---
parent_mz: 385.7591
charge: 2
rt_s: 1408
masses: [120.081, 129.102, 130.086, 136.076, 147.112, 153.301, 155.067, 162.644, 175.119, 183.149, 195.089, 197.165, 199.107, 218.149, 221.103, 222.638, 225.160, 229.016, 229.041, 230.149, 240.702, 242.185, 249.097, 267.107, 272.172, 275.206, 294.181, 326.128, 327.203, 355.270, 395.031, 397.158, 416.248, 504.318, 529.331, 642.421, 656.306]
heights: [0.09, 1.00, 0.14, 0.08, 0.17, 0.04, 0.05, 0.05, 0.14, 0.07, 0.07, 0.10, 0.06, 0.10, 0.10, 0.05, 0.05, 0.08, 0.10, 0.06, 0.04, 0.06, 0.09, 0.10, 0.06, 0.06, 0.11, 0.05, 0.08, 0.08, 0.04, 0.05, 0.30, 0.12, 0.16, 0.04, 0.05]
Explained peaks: y2+ +KA at 218.15 | y4+ +PT at 416.25 | y5+ +L at 529.33 | y6+ +L at 642.42 | b2+ +KL at 242.19 | b3+ +L at 355.27 | b2-NH3+ at 225.16
Proposed sequence: KLLPTKA (0.95)
PTMs: none
Precursor error: -3.3 ppm
Explained intensity: 20%
Observed mass: 769.504 Da

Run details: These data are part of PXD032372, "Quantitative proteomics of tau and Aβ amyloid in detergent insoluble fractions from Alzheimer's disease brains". The biological source of the sample is Homo sapiens. Conditions of this sample: material: frontal cortex; clinical group: Alzheimer's disease. Protease used: trypsin. Instrument: Orbitrap Eclipse; fragmentation: HCD.